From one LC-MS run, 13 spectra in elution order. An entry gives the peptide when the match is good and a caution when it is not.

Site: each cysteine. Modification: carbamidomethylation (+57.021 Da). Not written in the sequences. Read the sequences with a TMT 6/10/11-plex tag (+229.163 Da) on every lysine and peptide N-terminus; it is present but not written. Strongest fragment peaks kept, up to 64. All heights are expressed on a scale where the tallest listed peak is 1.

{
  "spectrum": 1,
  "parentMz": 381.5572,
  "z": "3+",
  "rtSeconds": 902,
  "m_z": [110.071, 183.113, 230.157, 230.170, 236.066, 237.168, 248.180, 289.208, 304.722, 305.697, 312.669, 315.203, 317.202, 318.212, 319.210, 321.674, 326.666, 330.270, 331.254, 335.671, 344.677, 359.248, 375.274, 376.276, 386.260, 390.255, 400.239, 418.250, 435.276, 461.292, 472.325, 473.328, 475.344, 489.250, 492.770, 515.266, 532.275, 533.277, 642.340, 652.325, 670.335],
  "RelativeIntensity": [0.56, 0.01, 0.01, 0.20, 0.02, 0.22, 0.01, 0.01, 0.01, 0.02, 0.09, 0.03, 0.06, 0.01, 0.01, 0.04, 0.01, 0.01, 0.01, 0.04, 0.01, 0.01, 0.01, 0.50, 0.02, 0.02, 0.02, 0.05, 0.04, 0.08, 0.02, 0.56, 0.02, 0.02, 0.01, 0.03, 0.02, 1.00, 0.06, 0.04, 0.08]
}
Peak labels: none made
Candidate sequences: unidentified
Measured neutral mass: 1141.650 Da

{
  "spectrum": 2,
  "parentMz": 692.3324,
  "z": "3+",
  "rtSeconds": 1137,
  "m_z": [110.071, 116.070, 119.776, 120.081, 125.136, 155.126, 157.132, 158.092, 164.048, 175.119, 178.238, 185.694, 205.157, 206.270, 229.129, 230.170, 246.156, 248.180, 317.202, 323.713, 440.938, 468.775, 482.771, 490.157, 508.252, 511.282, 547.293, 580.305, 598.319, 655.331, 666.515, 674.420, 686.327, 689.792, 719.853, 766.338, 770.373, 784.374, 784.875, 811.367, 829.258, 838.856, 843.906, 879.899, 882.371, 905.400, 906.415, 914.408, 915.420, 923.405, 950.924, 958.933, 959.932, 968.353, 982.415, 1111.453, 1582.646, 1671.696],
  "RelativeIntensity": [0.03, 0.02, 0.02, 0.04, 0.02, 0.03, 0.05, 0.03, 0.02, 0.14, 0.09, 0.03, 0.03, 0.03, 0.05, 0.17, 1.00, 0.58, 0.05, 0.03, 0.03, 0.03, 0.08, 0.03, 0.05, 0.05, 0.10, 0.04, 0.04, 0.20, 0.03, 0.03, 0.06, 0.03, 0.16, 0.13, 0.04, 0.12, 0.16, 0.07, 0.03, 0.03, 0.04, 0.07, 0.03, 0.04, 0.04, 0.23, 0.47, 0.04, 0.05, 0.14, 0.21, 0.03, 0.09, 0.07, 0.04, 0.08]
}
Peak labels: none made
Candidate sequences: unassigned
Measured neutral mass: 2073.975 Da

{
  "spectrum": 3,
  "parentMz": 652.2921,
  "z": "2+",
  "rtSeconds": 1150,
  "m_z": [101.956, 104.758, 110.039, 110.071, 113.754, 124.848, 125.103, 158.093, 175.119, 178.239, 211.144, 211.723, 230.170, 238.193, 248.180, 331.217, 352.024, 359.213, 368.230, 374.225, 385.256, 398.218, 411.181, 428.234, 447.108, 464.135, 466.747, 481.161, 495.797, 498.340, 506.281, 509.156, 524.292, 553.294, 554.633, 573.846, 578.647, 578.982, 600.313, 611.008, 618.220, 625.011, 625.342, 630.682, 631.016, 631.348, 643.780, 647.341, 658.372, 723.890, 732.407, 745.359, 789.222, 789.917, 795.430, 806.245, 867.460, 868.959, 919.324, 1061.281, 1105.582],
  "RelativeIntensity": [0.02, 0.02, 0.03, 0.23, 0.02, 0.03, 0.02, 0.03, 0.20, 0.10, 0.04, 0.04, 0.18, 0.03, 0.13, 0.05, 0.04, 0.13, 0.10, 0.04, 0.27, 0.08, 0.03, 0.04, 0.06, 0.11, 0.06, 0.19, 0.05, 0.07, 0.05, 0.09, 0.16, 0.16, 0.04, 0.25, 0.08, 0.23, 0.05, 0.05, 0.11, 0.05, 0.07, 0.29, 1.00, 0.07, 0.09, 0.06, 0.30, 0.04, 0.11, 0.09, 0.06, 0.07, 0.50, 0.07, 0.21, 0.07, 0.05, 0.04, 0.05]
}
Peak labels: none made
Candidate sequences: no confident match
Measured neutral mass: 1302.570 Da

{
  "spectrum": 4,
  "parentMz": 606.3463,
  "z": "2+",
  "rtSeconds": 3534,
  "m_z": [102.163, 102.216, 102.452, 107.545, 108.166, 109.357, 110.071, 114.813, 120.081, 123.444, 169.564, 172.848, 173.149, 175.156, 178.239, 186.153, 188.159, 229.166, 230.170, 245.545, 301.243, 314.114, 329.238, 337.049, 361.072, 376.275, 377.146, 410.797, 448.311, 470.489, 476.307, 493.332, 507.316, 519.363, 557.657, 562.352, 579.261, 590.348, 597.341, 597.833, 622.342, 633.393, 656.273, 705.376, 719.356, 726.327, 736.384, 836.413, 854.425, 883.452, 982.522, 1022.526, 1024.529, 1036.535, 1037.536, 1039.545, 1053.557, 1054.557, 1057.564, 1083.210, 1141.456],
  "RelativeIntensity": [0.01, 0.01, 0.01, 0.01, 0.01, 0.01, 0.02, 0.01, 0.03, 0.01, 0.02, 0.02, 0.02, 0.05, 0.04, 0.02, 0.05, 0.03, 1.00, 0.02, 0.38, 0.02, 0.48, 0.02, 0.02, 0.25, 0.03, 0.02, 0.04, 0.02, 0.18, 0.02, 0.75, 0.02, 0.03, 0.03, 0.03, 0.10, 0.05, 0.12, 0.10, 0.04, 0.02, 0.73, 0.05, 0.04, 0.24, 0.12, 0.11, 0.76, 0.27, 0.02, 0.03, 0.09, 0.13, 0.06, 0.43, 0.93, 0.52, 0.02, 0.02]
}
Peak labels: none made
Candidate sequences: unassigned
Measured neutral mass: 1210.678 Da

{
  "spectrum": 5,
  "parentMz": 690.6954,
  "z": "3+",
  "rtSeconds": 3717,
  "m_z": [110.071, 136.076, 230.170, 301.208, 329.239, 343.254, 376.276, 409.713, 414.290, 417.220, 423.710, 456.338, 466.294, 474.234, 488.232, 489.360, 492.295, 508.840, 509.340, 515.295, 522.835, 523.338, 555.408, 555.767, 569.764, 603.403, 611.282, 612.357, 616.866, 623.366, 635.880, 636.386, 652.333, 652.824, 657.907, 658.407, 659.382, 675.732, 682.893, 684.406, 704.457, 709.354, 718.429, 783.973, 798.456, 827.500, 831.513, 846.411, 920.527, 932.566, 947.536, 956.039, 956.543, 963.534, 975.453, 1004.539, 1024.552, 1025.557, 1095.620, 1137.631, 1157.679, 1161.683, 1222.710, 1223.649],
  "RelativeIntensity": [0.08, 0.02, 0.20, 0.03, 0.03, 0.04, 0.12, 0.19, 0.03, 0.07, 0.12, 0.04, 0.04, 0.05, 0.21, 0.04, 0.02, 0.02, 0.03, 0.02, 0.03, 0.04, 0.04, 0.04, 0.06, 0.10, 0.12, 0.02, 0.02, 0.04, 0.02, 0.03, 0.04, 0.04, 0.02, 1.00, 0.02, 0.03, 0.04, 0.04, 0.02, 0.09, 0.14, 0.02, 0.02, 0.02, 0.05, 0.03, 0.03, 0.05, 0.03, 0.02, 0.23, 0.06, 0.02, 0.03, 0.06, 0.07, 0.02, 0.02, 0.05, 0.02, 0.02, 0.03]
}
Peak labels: none made
Candidate sequences: unidentified
Measured neutral mass: 2069.064 Da

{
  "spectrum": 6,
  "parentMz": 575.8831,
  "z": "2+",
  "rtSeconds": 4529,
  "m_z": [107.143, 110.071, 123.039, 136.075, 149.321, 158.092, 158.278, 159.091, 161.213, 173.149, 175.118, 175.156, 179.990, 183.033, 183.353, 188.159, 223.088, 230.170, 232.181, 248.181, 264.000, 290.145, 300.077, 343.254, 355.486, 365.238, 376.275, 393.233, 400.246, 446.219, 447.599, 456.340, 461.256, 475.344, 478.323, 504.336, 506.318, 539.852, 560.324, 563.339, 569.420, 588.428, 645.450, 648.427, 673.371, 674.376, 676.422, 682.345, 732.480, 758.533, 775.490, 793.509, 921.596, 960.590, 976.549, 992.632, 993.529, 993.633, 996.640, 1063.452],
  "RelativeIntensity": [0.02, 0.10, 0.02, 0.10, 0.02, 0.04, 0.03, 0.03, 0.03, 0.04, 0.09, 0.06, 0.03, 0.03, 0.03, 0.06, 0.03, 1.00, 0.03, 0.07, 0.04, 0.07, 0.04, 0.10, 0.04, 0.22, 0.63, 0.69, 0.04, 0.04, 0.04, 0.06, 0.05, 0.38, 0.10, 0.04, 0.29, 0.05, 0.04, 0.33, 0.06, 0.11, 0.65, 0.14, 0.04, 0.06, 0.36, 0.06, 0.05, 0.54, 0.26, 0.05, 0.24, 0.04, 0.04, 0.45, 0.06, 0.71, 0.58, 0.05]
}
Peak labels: none made
Candidate sequences: none found
Measured neutral mass: 1149.752 Da

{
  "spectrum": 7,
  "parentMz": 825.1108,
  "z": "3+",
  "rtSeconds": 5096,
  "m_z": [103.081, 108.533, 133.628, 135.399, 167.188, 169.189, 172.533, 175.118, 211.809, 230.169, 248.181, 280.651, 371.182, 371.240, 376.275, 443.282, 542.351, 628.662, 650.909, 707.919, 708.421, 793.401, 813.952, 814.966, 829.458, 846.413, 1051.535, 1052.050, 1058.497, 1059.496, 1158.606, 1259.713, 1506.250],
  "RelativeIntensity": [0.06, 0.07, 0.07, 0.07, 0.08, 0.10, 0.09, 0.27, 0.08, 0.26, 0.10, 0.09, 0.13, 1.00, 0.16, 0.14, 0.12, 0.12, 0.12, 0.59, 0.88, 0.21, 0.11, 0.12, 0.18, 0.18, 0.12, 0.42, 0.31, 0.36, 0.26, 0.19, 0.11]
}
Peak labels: none made
Candidate sequences: no reliable match
Measured neutral mass: 2472.311 Da
Part of the spectrum fits: GGVVSEALKDPDVCTDPVR (3+), giving 175.12 -> y_1; 371.24 -> y_3; 443.28 -> b_3; 542.35 -> b_4; 829.46 -> b_7; 846.41 -> y_7; 1058.50 -> y_9

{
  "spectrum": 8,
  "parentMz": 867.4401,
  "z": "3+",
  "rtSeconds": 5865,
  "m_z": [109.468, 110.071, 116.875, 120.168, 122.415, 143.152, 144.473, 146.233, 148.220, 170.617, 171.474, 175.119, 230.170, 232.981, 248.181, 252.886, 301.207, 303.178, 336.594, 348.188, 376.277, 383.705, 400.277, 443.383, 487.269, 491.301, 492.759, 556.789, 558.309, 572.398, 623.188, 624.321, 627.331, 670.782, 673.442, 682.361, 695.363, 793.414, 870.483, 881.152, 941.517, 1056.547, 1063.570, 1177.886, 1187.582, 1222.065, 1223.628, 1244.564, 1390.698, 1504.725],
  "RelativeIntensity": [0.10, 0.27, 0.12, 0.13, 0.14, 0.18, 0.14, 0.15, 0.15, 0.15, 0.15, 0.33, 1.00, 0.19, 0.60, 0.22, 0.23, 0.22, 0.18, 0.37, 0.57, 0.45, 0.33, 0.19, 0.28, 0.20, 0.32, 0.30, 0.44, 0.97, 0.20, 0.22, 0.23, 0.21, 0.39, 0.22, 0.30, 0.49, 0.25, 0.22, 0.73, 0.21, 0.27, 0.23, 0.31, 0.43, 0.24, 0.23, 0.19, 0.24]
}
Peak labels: none made
Candidate sequences: no reliable match
Measured neutral mass: 2599.298 Da

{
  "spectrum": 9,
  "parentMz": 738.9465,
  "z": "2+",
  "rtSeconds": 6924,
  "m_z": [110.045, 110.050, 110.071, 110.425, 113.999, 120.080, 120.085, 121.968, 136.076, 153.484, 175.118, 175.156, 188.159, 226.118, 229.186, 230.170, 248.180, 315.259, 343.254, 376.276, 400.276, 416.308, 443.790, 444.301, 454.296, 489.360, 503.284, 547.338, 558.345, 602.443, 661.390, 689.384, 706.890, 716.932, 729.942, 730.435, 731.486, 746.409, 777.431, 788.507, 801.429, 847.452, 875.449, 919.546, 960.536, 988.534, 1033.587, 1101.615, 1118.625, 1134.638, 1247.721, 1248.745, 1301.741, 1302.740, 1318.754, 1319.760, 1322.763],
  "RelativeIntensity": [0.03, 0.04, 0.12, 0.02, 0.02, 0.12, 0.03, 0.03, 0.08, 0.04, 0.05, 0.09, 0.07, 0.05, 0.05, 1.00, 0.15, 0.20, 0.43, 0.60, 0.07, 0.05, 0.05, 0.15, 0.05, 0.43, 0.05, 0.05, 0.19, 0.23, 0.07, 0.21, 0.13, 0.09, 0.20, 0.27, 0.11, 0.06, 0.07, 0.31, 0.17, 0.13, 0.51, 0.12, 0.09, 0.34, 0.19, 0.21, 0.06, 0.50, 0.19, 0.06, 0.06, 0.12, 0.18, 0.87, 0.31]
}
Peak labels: 376.28 -> y_1; 489.36 -> y_2; 788.51 -> y_5; 919.55 -> y_6; 558.35 -> b_4; 689.38 -> b_5; 988.53 -> b_8; 1101.62 -> b_9; 661.39 -> a_5; 960.54 -> a_8; 729.94 -> p-H2O++; 730.44 -> p-NH3++; 230.17 -> tag ion
Candidate sequences: {"AAVSMAEVLK": 0.35, "none of these": 0.65}
Measured neutral mass: 1475.878 Da

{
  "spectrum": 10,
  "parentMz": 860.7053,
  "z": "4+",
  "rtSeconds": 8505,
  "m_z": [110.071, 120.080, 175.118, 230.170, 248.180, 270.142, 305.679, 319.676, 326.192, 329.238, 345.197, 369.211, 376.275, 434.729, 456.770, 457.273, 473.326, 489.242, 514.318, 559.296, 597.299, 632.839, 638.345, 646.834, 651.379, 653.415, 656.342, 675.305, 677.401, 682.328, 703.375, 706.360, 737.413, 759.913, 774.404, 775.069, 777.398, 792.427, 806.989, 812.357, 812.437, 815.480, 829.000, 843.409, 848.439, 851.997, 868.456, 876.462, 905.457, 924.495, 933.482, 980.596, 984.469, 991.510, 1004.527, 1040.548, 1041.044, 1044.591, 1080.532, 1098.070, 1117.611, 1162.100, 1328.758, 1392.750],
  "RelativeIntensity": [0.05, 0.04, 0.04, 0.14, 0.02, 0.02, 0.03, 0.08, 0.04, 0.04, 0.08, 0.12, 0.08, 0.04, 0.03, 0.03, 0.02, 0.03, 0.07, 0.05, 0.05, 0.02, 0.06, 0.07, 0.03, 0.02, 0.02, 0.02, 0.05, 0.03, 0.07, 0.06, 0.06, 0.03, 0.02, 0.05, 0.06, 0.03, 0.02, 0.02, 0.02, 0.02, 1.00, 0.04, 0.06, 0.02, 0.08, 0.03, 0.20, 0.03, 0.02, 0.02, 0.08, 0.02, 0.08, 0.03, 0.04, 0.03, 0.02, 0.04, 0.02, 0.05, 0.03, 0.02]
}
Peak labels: none made
Candidate sequences: none found
Measured neutral mass: 3438.792 Da

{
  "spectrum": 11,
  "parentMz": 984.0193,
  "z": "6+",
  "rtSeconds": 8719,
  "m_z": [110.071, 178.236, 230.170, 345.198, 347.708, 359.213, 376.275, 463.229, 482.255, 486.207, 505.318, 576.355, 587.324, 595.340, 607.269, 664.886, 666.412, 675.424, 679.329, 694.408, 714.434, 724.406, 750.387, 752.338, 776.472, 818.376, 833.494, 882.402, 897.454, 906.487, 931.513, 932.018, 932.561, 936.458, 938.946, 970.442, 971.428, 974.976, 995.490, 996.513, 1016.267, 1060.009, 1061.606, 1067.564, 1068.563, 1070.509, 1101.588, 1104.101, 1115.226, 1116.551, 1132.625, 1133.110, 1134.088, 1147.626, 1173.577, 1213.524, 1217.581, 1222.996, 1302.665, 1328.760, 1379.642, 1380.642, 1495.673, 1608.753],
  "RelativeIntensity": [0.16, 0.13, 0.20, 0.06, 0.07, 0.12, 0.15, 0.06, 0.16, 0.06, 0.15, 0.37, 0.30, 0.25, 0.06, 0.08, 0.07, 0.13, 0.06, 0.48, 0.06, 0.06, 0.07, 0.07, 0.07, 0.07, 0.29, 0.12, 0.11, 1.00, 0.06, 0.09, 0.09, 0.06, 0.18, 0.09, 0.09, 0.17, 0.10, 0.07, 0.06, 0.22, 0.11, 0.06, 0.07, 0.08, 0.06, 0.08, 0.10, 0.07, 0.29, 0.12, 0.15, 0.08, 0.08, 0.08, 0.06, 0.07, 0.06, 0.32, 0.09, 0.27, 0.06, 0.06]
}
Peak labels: none made
Candidate sequences: unknown
Measured neutral mass: 5898.072 Da

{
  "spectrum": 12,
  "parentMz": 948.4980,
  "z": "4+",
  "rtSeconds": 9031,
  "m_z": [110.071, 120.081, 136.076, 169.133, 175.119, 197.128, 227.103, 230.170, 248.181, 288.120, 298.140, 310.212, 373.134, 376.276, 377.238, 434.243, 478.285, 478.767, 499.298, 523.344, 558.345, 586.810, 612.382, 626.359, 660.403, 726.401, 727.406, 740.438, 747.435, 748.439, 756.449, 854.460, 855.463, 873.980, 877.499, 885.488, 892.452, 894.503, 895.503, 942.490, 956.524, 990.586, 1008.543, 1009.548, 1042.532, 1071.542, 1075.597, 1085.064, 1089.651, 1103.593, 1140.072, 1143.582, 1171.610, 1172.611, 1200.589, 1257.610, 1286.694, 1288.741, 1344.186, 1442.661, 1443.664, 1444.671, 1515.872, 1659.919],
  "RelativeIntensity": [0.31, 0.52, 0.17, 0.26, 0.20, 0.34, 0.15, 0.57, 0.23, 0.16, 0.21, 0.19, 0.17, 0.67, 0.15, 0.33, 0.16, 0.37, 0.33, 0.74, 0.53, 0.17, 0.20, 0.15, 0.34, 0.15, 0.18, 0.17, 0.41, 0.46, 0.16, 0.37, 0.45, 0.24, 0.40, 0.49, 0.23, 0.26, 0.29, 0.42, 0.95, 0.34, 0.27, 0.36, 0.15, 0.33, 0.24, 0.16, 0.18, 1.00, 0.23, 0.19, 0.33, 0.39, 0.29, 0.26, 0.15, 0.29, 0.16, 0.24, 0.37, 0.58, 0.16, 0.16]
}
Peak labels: none made
Candidate sequences: unidentified
Measured neutral mass: 3789.963 Da
Part of the spectrum fits: FTFTQSEADADILYNFSHFK (3+), giving 376.28 -> y_1; 478.29 -> b_2; 523.34 -> y_2; 660.40 -> y_3; 726.40 -> b_4; 747.44 -> y_4; 854.46 -> b_5; 894.50 -> y_5; 1008.54 -> y_6; 1171.61 -> y_7; 1442.66 -> b_11

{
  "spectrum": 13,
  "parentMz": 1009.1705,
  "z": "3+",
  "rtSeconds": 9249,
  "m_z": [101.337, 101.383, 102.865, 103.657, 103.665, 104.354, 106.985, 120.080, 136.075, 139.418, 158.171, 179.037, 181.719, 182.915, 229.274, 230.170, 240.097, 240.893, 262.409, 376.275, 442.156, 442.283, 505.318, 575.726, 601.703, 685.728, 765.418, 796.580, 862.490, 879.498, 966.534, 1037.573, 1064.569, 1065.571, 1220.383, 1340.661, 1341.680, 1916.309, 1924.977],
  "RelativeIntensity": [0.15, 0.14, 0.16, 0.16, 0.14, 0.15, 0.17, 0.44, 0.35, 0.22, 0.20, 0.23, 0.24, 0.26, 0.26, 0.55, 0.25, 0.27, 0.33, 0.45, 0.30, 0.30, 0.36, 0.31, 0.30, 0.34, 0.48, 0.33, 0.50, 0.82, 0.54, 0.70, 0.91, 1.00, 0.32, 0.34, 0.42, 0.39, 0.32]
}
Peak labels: none made
Candidate sequences: unassigned
Measured neutral mass: 3024.490 Da

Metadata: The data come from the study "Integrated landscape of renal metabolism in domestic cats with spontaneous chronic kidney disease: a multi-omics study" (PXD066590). Origin (species): Felis catus. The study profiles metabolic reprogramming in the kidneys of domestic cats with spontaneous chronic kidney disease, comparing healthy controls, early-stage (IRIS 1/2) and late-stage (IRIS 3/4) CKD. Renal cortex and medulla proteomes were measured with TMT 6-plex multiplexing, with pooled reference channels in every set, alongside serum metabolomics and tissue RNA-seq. Experimental condition: material: kidney medulla. Proteins were cut into peptides with trypsin. Measurements were performed with Orbitrap Fusion Lumos as the instrument.